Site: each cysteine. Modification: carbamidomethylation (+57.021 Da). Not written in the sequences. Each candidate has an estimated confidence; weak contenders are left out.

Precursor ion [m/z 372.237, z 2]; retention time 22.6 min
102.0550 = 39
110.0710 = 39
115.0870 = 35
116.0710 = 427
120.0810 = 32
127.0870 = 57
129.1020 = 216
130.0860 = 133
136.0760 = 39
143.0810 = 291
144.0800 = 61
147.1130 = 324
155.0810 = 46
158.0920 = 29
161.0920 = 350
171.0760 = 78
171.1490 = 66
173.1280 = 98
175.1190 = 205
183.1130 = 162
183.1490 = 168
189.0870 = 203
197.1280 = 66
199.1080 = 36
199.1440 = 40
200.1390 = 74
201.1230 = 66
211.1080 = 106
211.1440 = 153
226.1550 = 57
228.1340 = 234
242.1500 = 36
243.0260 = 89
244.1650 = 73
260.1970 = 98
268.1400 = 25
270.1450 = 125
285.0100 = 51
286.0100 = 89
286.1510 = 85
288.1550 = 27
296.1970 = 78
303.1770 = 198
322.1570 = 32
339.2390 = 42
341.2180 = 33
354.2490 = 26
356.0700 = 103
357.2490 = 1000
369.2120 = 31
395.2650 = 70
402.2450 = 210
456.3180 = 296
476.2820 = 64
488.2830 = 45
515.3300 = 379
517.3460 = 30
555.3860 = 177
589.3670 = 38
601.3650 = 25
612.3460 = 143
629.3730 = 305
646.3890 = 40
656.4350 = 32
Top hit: STVVPLK
Estimated confidence: confident
Mods: none; Chemical formula: C34H62N8O10; Calculated monoisotopic mass: 742.4589 Da; Bonds covered: 6 of 6; Protein: Beta-2-glycoprotein 1 (APOH, P02749); Residues: 32-38; Organism: Homo sapiens; Cleavage: one end was not made by the enzyme
Peaks accounted for:
102.0550 = 39 <unknown>
110.0710 = 39 <unknown>
115.0870 = 35 <unknown>
116.0710 = 427 <unknown>
120.0810 = 32 <unknown>
127.0870 = 57 <unknown>
129.1020 = 216 <y1-H2O>
130.0860 = 133 <y1-NH3>
136.0760 = 39 <unknown>
143.0810 = 291 <unknown>
144.0800 = 61 <unknown>
147.1130 = 324 <y1>
155.0810 = 46 <unknown>
158.0920 = 29 <unknown>
161.0920 = 350 <a2>
171.0760 = 78 <b2-H2O>
171.1490 = 66 <unknown>
173.1280 = 98 <unknown>
175.1190 = 205 <unknown>
183.1130 = 162 <unknown>
183.1490 = 168 <unknown>
189.0870 = 203 <b2>
197.1280 = 66 <unknown>
199.1080 = 36 <unknown>
199.1440 = 40 <unknown>
200.1390 = 74 <unknown>
201.1230 = 66 <unknown>
211.1080 = 106 <unknown>
211.1440 = 153 <unknown>
226.1550 = 57 <unknown>
228.1340 = 234 <unknown>
242.1500 = 36 <unknown>
243.0260 = 89 <unknown>
244.1650 = 73 <unknown>
260.1970 = 98 <y2>
268.1400 = 25 <unknown>
270.1450 = 125 <b3-H2O>
285.0100 = 51 <unknown>
286.0100 = 89 <unknown>
286.1510 = 85 <unknown>
288.1550 = 27 <b3>
296.1970 = 78 <VVP internal>
303.1770 = 198 <unknown>
322.1570 = 32 <unknown>
339.2390 = 42 <y3-H2O>
341.2180 = 33 <unknown>
354.2490 = 26 <unknown>
356.0700 = 103 <unknown>
357.2490 = 1000 <y3>
369.2120 = 31 <b4-H2O>
395.2650 = 70 <unknown>
402.2450 = 210 <unknown>
456.3180 = 296 <y4>
476.2820 = 64 <unknown>
488.2830 = 45 <unknown>
515.3300 = 379 <unknown>
517.3460 = 30 <unknown>
555.3860 = 177 <y5>
589.3670 = 38 <unknown>
601.3650 = 25 <unknown>
612.3460 = 143 <unknown>
629.3730 = 305 <unknown>
646.3890 = 40 <unknown>
656.4350 = 32 <y6>

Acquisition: The study covers Homo sapiens and Mycobacterium tuberculosis H37Rv. Experimental condition: material: exhaled breath condensate; extract: total protein, trypsin digest. Cleaved with trypsin. The experiment used Q Exactive HF-X as its mass spectrometer.